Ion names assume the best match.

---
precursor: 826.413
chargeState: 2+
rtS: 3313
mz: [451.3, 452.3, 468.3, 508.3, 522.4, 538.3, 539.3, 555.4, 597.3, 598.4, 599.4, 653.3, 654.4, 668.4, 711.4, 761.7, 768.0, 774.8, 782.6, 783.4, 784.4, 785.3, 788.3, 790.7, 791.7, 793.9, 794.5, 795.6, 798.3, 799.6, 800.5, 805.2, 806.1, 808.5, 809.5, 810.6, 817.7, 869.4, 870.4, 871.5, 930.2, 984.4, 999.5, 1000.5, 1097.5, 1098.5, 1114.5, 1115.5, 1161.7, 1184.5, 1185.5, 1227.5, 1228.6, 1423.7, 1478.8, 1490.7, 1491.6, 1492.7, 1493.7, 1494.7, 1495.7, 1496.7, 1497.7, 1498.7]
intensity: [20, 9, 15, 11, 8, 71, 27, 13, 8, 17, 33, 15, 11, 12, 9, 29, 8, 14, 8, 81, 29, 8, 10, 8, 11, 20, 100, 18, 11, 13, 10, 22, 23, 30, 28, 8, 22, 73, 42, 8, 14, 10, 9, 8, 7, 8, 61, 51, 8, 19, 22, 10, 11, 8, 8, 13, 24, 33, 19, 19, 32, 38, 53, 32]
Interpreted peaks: 538.3 y4 | 653.3 y5 | 869.4 y7 | 984.4 y8 | 1097.5 y9 | 1184.5 y10 | 468.3 b1 | 555.4 b2 | 668.4 b3 | 783.4 b4 | 999.5 b6 | 1114.5 b7 | 1227.5 b8 | 539.3 y4 M+1 | 784.4 b4 M+1 | 1115.5 b7 M+1
Candidate: (tmtpro)-YSLDSEDLYSR (0.99)
PTMs: a TMTpro tag on the N-terminus
Share of listed intensity explained: 35%
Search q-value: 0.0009
Precursor neutral mass: 1650.811 Da
Stretches of unproven order: S5-E6, Y9-R11

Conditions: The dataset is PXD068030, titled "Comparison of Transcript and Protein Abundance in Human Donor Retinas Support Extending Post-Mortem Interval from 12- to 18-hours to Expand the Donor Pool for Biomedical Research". This sample is of Homo sapiens origin. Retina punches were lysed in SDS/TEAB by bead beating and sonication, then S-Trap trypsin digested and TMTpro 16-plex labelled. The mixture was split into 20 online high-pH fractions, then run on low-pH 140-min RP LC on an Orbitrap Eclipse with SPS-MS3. The sample: material: retina (macular punch inferior to fovea); mixed in multiplex: post-mortem interval 12 h and 18 h, 7 donors; fraction: high pH fraction 20% acetonitrile. Cleaved with trypsin. Mass spectrometer Orbitrap Eclipse, fragmentation CID. The fragment scans are low resolution (about ±0.5 m/z).